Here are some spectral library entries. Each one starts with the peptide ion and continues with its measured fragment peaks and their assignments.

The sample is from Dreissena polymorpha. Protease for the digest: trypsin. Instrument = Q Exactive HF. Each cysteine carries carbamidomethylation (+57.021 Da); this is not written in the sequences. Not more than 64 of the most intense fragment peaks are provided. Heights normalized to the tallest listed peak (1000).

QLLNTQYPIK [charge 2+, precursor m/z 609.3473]
976.5482, 331 [y8]
957.5154, 54
937.5237, 52
897.5554, 65
863.4628, 259 [y7]
847.4371, 49
846.4451, 154 [y7-NH3]
843.4378, 254 [b7-H2O]
749.4211, 175 [y6]
680.3712, 153 [b6-H2O]
648.3701, 31 [y5]
631.3428, 67 [y5-NH3]
600.3425, 166 [parent-H2O^2+]
553.2952, 51 [b5-NH3]
535.2892, 31
520.3134, 241 [y4]
507.2164, 30 [int(NTQY)]
484.3224, 71
402.2328, 94
362.2011, 31
357.2493, 685 [y3]
355.2318, 70 [b3]
355.0699, 214
344.1557, 68 [int(NTQ)]
338.2075, 64 [b3-NH3]
299.0614, 54
283.1424, 80
280.1650, 76
260.1973, 106 [y2]
242.1501, 159 [b2]
239.0941, 128
230.1138, 54 [int(TQ)]
228.1342, 121 [int(LN)]
225.1231, 62 [b2-NH3]
224.1393, 205 [b2-H2O]
216.0979, 60 [int(NT)]
214.1550, 475 [a2]
211.1440, 146 [int(PI)]
204.1339, 48
197.1284, 441
196.1446, 292
187.1438, 56
187.0419, 87
185.1651, 58
183.1493, 191 [int(PI-CO)]
183.1130, 54
180.1014, 65
178.0522, 61
175.1192, 107
169.1335, 98
159.0917, 30
147.1126, 361 [y1]
141.0657, 62
136.0757, 434 [immonium Y]
133.0428, 61
130.0863, 255 [y1-NH3]
129.1023, 367 [y1-H2O]
129.0661, 91
120.0809, 204
110.0716, 284
101.0715, 139 [a1]
86.0969, 1000 [immonium L/I]
84.0814, 251 [immonium K-NH3]
84.0448, 140 [immonium Q-NH3]
Confidence: almost certain, 99%

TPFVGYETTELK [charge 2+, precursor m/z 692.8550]
1186.5946, 276 [y10]
1171.5571, 160
1100.5317, 35
1039.5300, 456 [y9]
1001.4705, 154
940.4623, 807 [y8]
928.5179, 86
911.4954, 41
885.5178, 88
883.4403, 118 [y7]
776.3450, 35
772.3880, 38
720.3791, 93 [y6]
701.3458, 40
681.2657, 37
663.2608, 37
645.2496, 39
602.2831, 143
591.3356, 150 [y5]
502.2672, 36 [b5]
490.2862, 138 [y4]
473.2367, 113
445.2437, 73 [b4]
417.2485, 90 [a4]
400.1809, 38
389.2374, 41 [y3]
371.2287, 96 [y3-H2O]
350.1333, 37 [int(GYE)]
346.1756, 550 [b3]
344.1905, 89
328.1645, 106 [b3-H2O]
310.1750, 72
301.1129, 42
288.1338, 37
286.1387, 34
284.1967, 174
260.1961, 207 [y2]
247.1430, 72 [int(FV)]
245.1280, 427 [int(PF)]
231.0957, 37 [int(ET)]
219.1491, 243 [int(FV-CO)]
217.1332, 424 [int(PF-CO)]
215.1393, 100
213.3918, 128
213.1593, 474
201.1228, 35
199.1074, 389 [b2]
187.1442, 282
185.1647, 764
175.1184, 126
171.1127, 521 [a2]
159.0914, 271
155.0810, 89
147.1126, 242 [y1]
143.1177, 156
136.0751, 195 [immonium Y]
133.0427, 41
130.0866, 137 [y1-NH3]
130.0650, 77
129.1022, 394 [y1-H2O]
120.0808, 1000 [immonium F]
110.0715, 128
102.0552, 81 [immonium E]
101.0714, 47
Confidence: almost certain, 99%